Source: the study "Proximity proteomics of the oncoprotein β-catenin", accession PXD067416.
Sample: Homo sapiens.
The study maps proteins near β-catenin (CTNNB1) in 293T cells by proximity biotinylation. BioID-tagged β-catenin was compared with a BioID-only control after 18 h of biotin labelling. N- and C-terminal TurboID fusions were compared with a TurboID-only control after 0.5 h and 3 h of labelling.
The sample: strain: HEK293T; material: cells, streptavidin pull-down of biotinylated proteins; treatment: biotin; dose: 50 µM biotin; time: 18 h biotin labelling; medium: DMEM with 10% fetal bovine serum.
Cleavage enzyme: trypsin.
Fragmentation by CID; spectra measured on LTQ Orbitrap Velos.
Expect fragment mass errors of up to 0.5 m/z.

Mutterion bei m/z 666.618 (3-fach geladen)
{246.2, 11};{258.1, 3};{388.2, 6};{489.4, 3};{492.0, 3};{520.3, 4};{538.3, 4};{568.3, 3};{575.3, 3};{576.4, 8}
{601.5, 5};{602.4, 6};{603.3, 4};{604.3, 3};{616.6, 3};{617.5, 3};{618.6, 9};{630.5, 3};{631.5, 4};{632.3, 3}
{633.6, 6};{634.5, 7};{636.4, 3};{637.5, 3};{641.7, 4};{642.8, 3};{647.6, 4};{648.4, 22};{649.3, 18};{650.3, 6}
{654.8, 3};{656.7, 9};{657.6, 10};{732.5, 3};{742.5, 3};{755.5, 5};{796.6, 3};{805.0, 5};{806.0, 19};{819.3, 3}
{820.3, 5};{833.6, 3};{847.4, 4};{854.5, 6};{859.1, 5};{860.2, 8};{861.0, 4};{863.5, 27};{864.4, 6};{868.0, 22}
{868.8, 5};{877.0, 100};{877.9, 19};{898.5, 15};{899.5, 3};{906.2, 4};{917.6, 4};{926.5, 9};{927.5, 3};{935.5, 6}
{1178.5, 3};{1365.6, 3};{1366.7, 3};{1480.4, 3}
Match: SGKN[+0.9840]SQEDSEDSEDKDVK, 95%
Modifications: deamidation on N4; Intensity explained: 46%; Protein match: Nuclear ubiquitous casein and cyclin-dependent kinase substrate 1 (NUCKS1, Q9H1E3); Organism: Homo sapiens; Neutral mass: 1996.832 Da
Annotation:
  246.2 y2
  388.2 b4
  489.4 y4
  576.4 y10²⁺
  732.5 b7
  755.5 b14²⁺
  806.0 y14²⁺
  820.3 y7
  847.4 b8
  863.5 y15²⁺
  868.0 b16-H2O²⁺
  877.0 b16²⁺
  926.5 b17²⁺
  935.5 y8
  1178.5 b11